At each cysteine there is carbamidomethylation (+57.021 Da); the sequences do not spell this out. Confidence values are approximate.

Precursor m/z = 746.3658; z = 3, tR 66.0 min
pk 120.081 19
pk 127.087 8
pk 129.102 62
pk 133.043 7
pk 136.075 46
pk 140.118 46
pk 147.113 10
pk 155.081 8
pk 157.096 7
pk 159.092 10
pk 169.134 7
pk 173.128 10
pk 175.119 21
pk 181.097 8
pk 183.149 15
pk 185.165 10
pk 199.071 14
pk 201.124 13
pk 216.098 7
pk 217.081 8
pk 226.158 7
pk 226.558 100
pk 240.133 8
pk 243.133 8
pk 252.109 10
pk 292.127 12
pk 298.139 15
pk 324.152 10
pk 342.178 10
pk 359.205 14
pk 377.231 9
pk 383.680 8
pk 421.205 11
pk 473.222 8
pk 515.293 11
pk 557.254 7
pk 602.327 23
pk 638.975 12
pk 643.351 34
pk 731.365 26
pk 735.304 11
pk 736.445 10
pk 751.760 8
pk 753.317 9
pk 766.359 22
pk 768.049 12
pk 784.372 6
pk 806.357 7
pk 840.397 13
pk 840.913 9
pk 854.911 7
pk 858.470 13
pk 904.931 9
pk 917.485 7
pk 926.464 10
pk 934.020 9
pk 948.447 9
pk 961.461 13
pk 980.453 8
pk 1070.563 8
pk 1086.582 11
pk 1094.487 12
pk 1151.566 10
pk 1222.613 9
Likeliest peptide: ESVIELSQEKVDNPSEFMR
ID confidence: fairly confident
PTMs: none
Molecular formula: C95H153N25O35S
Mass error: +3.3 ppm
Share of listed intensity explained: 18%
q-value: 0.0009
Annotation:
120.081	imm(F)
175.119	y1
199.071	b2-H2O
217.081	b2
298.139	b3-H2O
383.680	y6²⁺
766.359	y6
840.397	y14²⁺
904.931	y15²⁺
961.461	y16²⁺
1094.487	y9
1222.613	y10

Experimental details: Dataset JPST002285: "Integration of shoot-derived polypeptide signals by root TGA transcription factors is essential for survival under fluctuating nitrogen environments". Sample organism: Arabidopsis thaliana. The digesting enzyme was trypsin. Mass spectrometer Orbitrap Exploris 480, fragmentation HCD.